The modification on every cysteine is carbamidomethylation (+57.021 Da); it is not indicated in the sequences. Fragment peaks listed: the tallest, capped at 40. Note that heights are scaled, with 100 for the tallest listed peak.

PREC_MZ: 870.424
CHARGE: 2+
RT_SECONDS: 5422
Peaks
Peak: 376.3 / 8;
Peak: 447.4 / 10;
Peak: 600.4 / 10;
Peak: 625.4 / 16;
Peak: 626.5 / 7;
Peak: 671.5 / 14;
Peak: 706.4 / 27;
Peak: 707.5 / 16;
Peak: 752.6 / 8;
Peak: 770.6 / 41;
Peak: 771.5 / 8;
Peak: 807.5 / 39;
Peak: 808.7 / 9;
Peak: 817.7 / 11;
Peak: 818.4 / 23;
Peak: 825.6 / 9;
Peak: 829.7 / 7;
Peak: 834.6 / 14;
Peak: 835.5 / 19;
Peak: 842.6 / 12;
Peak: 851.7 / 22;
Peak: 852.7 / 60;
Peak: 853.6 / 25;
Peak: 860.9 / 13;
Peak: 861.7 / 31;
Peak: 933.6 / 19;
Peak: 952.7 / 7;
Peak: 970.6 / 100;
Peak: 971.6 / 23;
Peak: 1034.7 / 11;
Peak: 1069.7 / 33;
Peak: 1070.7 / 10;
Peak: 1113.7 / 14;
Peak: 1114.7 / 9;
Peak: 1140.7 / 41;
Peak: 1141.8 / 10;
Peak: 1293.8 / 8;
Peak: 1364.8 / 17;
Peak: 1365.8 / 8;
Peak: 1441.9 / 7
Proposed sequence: AQVSDVAVYTCVASNR
Confidence: 99%
Chemical formula: C72H118N22O26S | Calculated monoisotopic mass: 1738.8308 Da | Bonds covered: 8 of 15 | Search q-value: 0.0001 | Source protein: Hemicentin-1 (HMCN1, Q96RW7) | Location: 3403-3418 | Observed mass: 1738.833 Da | Stretches of unproven order: A1-V3, S4-V6, C11-V12, S14-R16
Peak labels: y3 = 376.3; y4 = 447.4; b6 = 600.4; b7 = 671.5; y6 = 706.4; y6 isotope = 707.5; b8-H2O = 752.6; b8 = 770.6; b8 isotope = 771.5; y7 = 807.5; y7 isotope = 808.7; precursor-H2O 2+ = 861.7; b9 = 933.6; y8-H2O = 952.7; y8 = 970.6; y8 isotope = 971.6; b10 = 1034.7; y9 = 1069.7; y9 isotope = 1070.7; y10 = 1140.7; y10 isotope = 1141.8; b12 = 1293.8; b13 = 1364.8; b13 isotope = 1365.8; y13 = 1441.9

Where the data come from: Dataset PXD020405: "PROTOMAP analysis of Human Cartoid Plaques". This sample is of Homo sapiens origin. Sample details: material: carotid atherosclerotic plaque tissue; clinical group: carotid atherosclerosis; method: SDS-PAGE in-gel tryptic digest, label-free LC-MS/MS; fraction: gel band 1. Protease: trypsin. For these spectra the fragmentation method was CID. Fragment tolerance: 0.5 m/z.